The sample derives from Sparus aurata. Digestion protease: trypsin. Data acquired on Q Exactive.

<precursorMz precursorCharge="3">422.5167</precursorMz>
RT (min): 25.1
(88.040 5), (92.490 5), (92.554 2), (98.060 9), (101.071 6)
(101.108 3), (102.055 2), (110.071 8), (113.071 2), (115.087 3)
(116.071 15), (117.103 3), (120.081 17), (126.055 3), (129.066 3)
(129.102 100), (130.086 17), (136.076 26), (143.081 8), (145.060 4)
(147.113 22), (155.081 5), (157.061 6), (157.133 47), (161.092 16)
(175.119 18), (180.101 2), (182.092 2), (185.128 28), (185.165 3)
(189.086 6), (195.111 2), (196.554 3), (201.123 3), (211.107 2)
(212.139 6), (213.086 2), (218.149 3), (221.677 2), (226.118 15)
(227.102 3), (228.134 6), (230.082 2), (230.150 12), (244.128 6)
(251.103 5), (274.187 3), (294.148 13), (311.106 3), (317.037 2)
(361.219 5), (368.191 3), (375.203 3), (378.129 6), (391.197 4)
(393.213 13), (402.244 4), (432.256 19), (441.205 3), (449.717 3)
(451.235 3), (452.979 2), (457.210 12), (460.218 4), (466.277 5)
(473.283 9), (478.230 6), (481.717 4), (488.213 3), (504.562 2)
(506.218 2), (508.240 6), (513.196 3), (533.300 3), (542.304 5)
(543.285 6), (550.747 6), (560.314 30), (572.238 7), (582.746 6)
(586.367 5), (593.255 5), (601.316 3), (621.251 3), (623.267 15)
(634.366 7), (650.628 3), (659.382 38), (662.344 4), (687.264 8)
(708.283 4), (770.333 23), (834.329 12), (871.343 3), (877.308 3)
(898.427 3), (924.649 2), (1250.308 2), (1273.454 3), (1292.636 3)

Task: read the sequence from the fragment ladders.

The neutral mass calculated from the precursor m/z 422.5167 and charge 3+ is 1264.528 Da.

y series, C-terminal residue first, counted from water plus a proton (19.018):
y1 147.113: +128.095 = K
y2 294.148: +147.035 = M(+15.99)
y3 457.210: +163.062 = Y
y4 572.238: +115.028 = D
y5 687.264: +115.026 = D
y6 834.329: +147.065 = F
The last y ion falls 431.21 short of MH+, which corresponds to a gap, left open

Combined: {431.21}FDDYM[+15.9949]K. These steps give only the mass of each gap.

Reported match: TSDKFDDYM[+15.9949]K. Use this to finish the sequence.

TSDK weighs 431.202, for the gap of 431.21.
The whole peptide comes to 1264.528 Da, against 1264.528 measured.

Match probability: 99%
Peak annotations:
147.11 y1
294.15 y2
457.21 y3
572.24 y4
687.26 y5
834.33 y6
481.72 y7 2+
582.75 y9 2+
189.09 b2
129.10 y1-H2O
130.09 y1-NH3
230.15 y2-CH4SO
393.21 y3-CH4SO
508.24 y4-CH4SO
623.27 y5-CH4SO
770.33 y6-CH4SO
898.43 y7-CH4SO
449.72 y7-CH4SO 2+
550.75 y9-CH4SO 2+
161.09 a2
88.04 immonium D
101.11 immonium K
120.08 immonium F
136.08 immonium Y